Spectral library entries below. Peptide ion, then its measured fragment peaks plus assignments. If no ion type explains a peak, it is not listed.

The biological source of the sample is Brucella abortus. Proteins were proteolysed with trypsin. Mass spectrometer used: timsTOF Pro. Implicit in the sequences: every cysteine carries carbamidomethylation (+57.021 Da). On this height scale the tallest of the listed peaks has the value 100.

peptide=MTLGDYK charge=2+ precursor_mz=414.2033
[310.174, 100] y2
[595.309, 87] y5
[482.224, 53] y4
[696.355, 52] y6
[286.140, 37] LGD internal
[425.200, 35] y3
[464.214, 12] y4-H2O
[292.163, 10] y2-H2O
[577.298, 5] y5-H2O
[827.397, 5] p
Confidence: 99%

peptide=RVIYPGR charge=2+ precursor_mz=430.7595
[860.510, 100] p
[532.327, 22] b4
[605.341, 18] y5
[369.262, 14] b3
[352.233, 9] b3-NH3
[492.259, 8] y4
[704.410, 8] y6
[515.296, 7] b4-NH3
[341.270, 5] a3
[312.171, 4] y3-NH3
[228.178, 4] a2
[256.174, 4] b2
[686.396, 4] b6
[475.223, 3] y4-NH3
[473.275, 3] VIYP internal
[687.390, 3] y6-NH3
[329.196, 2] y3
Confidence: 99%